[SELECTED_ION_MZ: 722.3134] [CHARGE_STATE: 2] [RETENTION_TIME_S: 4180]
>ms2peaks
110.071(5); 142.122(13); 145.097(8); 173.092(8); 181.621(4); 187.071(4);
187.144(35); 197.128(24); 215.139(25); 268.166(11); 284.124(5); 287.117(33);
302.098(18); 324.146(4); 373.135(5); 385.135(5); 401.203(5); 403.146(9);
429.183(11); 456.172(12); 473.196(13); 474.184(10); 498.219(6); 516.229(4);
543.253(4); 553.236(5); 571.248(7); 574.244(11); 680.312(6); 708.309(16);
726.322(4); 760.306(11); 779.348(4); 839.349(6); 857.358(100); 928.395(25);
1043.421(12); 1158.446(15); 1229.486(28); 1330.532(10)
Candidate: ITADDAPGETWHM (confident)
Mods: none | Mass error: -1.0 ppm | Matched intensity: 88% | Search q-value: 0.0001 | Measured neutral mass: 1442.612 Da
Annotation:
857.36  y7
187.14  a2
287.12  y2
1229.49  y11
928.40  y8
215.14  b2
197.13  b2-H2O
302.10  int(ADD)
708.31  int(PGETWH)
1158.45  y10
473.20  y3
1043.42  y9
268.17  b3-H2O
574.24  y4
760.31  y6
429.18  y7^2+
1330.53  y12
403.15  int(TADD)
145.10  int(TA-CO)
173.09  int(TA)
571.25  int(PGETW)
839.35  y7-H2O
498.22  b5-H2O
373.14  int(ADDA)
401.20  b4
110.07  imm H
284.12  int(DAP)
187.07  int(AD)
516.23  b5
324.15  int(WH)

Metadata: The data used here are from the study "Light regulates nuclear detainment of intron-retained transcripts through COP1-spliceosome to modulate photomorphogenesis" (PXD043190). Source organism: Arabidopsis thaliana. Sample conditions: genotype: DCS1 overexpression (YFP tag); treatment: immunoprecipitation bait DCS1 (YFP tag). Protein cleavage by trypsin. Mass spectrometer: Orbitrap Fusion. Fragmentation method: HCD.